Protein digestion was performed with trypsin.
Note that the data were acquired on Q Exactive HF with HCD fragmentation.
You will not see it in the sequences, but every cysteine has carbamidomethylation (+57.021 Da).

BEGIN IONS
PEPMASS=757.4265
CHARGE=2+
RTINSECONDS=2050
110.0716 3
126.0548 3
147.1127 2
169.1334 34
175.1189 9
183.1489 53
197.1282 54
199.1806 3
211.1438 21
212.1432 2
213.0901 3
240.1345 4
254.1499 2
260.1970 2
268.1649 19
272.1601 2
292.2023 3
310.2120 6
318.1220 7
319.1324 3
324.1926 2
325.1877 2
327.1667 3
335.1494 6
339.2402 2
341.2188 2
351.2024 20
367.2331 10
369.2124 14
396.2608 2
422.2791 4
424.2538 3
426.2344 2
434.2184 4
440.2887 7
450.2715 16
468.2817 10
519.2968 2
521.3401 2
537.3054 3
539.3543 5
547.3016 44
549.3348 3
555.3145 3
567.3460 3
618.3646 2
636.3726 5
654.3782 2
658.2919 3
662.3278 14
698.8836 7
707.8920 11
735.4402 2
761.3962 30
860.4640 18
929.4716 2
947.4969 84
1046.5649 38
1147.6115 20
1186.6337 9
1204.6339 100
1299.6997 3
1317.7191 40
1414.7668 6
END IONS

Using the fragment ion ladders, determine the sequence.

With m/z 757.4265 and charge 2+, the precursor has a neutral mass of 1512.838 Da.

Reading from the C-terminal end, the y series starts at water plus a proton (19.018):
y1 175.1189: +156.1011 = R
y2 335.1494: +160.0305 = C(+57.02)
y3 434.2184: +99.0690 = V
y4 547.3016: +113.0832 = L/I
y5 662.3278: +115.0262 = D
y6 761.3962: +99.0684 = V
y7 860.4640: +99.0678 = V
y8 947.4969: +87.0329 = S
y9 1046.5649: +99.0680 = V
y10 1147.6115: +101.0466 = T
y11 1204.6339: +57.0224 = G
y12 1317.7191: +113.0852 = L/I
y13 1414.7668: +97.0477 = P
The gap from the last y ion to the whole peptide (MH+) is 99.08, which corresponds to V

From a start of one proton (1.007), the b ions read from the N-terminal end:
b2 197.1282: +196.1209 = maybe P + V; order not shown
b3 310.2120: +113.0838 = L/I
b4 367.2331: +57.0211 = G
b5 468.2817: +101.0486 = T
b6 567.3460: +99.0643 = V
b7 654.3782: +87.0322 = S

The assignment is VPIGTVSVVDLVCR, and calculation gives its mass as 1512.833 Da. These steps cannot tell L from I.

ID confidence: 99%
Ions assigned:
y1+: 175.1189
y2+: 335.1494
y3+: 434.2184
y4+: 547.3016
y5+: 662.3278
y6+: 761.3962
y7+: 860.4640
y8+: 947.4969
y9+: 1046.5649
y10+: 1147.6115
y11+: 1204.6339
y12+: 1317.7191
y13+: 1414.7668
y13++: 707.8920
b2+: 197.1282
b3+: 310.2120
b4+: 367.2331
b5+: 468.2817
b6+: 567.3460
b7+: 654.3782
y2-NH3+: 318.1220
y11-H2O+: 1186.6337
y12-H2O+: 1299.6997
y13-H2O++: 698.8836
b3-H2O+: 292.2023
b5-H2O+: 450.2715
b6-H2O+: 549.3348
b7-H2O+: 636.3726
b8-H2O+: 735.4402
a2+: 169.1334
a4+: 339.2402
a5+: 440.2887
a6+: 539.3543
int(PI-CO): 183.1489
int(PI): 211.1438
int(IGT-H2O): 254.1499
int(PIG): 268.1649
int(IGT): 272.1601
int(PIGT): 369.2124
int(PIGTVS): 555.3145